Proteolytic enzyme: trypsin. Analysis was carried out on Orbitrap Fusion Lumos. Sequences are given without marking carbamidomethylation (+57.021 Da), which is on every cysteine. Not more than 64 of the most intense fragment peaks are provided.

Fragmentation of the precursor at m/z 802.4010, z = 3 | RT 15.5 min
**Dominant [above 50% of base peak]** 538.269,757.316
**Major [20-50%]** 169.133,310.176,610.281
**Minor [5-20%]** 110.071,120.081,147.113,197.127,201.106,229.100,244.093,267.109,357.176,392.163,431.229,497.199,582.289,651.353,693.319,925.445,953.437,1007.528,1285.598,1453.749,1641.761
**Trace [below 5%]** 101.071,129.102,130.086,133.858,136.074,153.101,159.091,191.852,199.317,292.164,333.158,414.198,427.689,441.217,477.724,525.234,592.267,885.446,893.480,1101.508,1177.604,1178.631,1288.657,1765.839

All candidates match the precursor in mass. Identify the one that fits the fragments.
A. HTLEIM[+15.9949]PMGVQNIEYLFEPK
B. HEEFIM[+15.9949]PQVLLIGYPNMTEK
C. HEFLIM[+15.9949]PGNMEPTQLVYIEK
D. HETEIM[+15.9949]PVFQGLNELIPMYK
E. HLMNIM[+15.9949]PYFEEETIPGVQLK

D = HETEIM[+15.9949]PVFQGLNELIPMYK. Matched b and y ions: 1 for A, 2 for B, 4 for C, 15 for D and 1 for E.

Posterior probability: 99%
Assigned peaks: 101.071 Q immonium | 110.071 H immonium | 120.081 F immonium | 129.102 y_1-H2O | 130.086 y_1-NH3 | 136.074 Y immonium | 147.113 y_1 | 169.133 int PV-CO | 197.127 int PV | 201.106 int PM-CO | 229.100 int PM | 244.093 int NE | 267.109 b_2 | 292.164 y_2-H2O | 310.176 y_2 | 333.158 int FQG | 357.176 int LNE | 392.163 int PMY | 414.198 int GLNE | 427.689 b_7^2 | 441.217 y_3 | 497.199 b_4 | 538.269 y_4 | 582.289 a_5 | 592.267 b_5-H2O | 610.281 b_5 | 651.353 y_5 | 693.319 b_6-CH4SO | 757.316 b_6 | 893.480 y_7 | 925.445 a_8 | 953.437 b_8 | 1007.528 y_8 | 1285.598 b_11 | 1288.657 y_11-NH3 | 1641.761 b_14